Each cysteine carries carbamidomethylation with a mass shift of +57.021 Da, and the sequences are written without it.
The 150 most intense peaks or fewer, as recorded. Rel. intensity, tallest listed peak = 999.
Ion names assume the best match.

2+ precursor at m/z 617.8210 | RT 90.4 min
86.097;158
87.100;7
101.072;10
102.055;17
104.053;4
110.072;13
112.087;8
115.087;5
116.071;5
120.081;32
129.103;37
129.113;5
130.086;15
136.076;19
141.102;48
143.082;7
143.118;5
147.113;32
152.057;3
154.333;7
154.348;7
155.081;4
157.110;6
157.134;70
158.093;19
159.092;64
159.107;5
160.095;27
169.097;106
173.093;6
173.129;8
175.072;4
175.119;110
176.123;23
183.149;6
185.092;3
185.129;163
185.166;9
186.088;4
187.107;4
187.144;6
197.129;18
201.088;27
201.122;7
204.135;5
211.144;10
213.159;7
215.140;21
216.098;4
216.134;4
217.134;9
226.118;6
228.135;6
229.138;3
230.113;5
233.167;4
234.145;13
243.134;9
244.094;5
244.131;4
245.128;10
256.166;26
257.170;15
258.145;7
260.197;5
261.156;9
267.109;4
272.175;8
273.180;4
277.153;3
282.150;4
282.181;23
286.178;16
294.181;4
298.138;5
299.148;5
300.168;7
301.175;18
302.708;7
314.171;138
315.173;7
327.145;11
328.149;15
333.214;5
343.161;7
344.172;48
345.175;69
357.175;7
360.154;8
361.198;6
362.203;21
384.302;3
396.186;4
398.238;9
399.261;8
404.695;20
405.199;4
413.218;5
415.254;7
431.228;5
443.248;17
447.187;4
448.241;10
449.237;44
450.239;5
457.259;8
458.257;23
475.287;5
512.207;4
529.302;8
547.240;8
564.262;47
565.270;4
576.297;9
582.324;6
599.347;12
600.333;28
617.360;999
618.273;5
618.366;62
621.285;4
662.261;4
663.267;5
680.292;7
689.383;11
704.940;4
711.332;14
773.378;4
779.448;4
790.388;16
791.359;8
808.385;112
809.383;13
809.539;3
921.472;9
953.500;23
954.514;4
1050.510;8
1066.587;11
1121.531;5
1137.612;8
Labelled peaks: 147.113: y1 | 261.156: y2 | 362.203: y3 | 449.237: y4 | 564.262: y5 | 711.332: y6 | 808.385: y7 | 404.695: y7²⁺ | 921.472: y8 | 1050.510: y9 | 185.129: b2 | 314.171: b3 | 129.103: y1-H2O | 130.086: y1-NH3 | 244.131: y2-NH3 | 345.175: y3-NH3 | 431.228: y4-H2O | 547.240: y5-NH3 | 791.359: y7-NH3 | 396.186: y7-NH3²⁺ | 157.134: a2 | 286.178: a3 | 173.093: internal AE-CO | 183.149: internal IP-CO | 201.088: internal AE | 211.144: internal IP | 215.140: internal EI-CO | 216.098: internal TN | 217.134: internal PF-CO | 243.134: internal EI | 245.128: internal PF | 360.154: internal PFN(+0.98) | 447.187: internal PFN(+0.98)S | 86.097: imm L/I | 102.055: imm E | 120.081: imm F | 87.100: imm L/I M+1 | 315.173: b3 M+1 | 405.199: y7²⁺ M+1 | 450.239: y4 M+1 | 565.270: y5 M+1 | 809.383: y7 M+1
Plausible peptides:
  IAEIPFN(+0.98)STNK (confidence 0.99)
Mods: deamidation on N7 | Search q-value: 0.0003 | Neutral mass: 1233.627 Da | Order not fixed by the main ion series: I1-A2

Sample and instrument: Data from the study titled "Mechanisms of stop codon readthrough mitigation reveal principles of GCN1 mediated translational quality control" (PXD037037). Species in the dataset: Caenorhabditis elegans and Homo sapiens. Enzyme used for proteolysis: trypsin. Instrument: Q Exactive HF, HCD.